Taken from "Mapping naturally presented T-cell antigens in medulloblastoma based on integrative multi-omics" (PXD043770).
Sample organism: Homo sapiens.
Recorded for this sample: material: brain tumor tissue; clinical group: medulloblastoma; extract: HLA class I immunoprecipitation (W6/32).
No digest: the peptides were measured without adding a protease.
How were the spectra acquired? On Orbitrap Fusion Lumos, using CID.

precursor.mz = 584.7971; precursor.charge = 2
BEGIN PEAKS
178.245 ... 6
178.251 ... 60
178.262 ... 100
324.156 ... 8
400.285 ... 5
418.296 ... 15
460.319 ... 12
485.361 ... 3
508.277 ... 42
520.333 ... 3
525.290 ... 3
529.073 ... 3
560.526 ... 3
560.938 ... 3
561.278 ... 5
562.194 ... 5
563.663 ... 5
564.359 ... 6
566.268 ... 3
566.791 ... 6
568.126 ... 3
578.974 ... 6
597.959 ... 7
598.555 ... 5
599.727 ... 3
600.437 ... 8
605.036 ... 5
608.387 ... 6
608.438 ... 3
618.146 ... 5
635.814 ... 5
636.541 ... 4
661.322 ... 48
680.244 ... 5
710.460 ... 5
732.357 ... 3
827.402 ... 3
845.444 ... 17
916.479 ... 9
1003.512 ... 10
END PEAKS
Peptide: EVIDGFAIASF [very high, 99%]
Elemental formula: C55H81N11O17
Share of listed intensity explained: 31%
Bond coverage: 6 of 10
Protein: Fibrosin-1-like protein (FBRSL1, Q9HCM7)
Species: Homo sapiens
Neutral mass: 1167.580 Da
Ion assignments: 324.156: y3 | 508.277: y5 | 661.322: b6 | 732.357: b7 | 827.402: y8 | 845.444: b8 | 916.479: b9 | 1003.512: b10